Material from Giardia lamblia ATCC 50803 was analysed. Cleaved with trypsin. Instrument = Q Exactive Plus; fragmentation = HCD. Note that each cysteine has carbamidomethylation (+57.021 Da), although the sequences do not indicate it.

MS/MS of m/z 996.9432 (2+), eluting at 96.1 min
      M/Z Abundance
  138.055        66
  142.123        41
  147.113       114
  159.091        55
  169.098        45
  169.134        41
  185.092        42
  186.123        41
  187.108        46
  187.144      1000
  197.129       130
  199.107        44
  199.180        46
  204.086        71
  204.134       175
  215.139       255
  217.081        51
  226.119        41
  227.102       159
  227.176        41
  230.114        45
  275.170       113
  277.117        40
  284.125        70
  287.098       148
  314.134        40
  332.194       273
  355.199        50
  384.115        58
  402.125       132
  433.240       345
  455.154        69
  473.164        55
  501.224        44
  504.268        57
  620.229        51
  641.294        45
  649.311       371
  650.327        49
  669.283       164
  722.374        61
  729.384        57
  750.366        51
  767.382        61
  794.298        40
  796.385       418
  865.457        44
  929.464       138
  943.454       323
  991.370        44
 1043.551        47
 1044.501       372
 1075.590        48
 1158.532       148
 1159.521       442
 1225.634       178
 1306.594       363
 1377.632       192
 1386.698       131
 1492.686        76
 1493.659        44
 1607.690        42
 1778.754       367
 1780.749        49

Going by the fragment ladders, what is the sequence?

Given a precursor m/z of 996.9432 and a charge of 2+, the neutral mass equals 1991.872 Da.

y fragments, read from the C-terminus, starting with one water and one proton (19.018):
y1 147.113: +128.095 = K
y2 204.134: +57.021 = G
y3 275.170: +71.036 = A
y4 332.194: +57.024 = G
y5 433.240: +101.046 = T
y7 649.311: +216.071 = possibly D + T, or E + S (order not shown)
y8 796.385: +147.074 = F
y9 943.454: +147.069 = F
y10 1044.501: +101.047 = T
y11 1159.521: +115.020 = possibly D
y12 1306.594: +147.073 = F
y13 1377.632: +71.038 = A
y15 1607.690: +230.058 = possibly D + D
y? 1778.754: +171.064 = possibly G + N (order not shown)
The whole peptide (MH+) lies 214.13 above the last y ion, matching possibly L/I + T (order not shown)

b ladder as read from the N-terminus, with a proton (1.007) as the base:
b2 215.139: +214.132 = possibly L/I + T (order not shown)
b? 501.224: +286.085 = an unresolved gap

Given the precursor mass, the b ion at 501.224 and the y ion at 1607.690 break bonds that are 115.03 apart: D
Given the precursor mass, the b ion at 501.224 and the y ion at 1377.632 break bonds that are 115.03 apart: D

What the steps support is [214.132][171.064]DDAF[115.020]TFF[216.071]TGAGK; they leave the rest open.

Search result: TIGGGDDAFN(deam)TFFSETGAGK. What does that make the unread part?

214.132: TI, 214.132 by calculation
171.064: GGG, 171.064 by calculation
115.020: N(deam), 115.027 by calculation
216.071: SE, 216.075 by calculation
The peptide's calculated mass is 1991.875 Da.

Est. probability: 98%
Explained peaks:
147.113,y1
186.123,y2-H2O
187.108,y2-NH3
187.144,a2
197.129,b2-H2O
204.134,y2
215.139,b2
217.081,int. N(deam)T
230.114,int. TGA
275.170,y3
287.098,int. GGGD
332.194,y4
433.240,y5
501.224,b6
649.311,y7
669.283,b8-H2O
796.385,y8
943.454,y9
1044.501,y10
1159.521,y11
1306.594,y12
1377.632,y13
1607.690,y15
1778.754,y18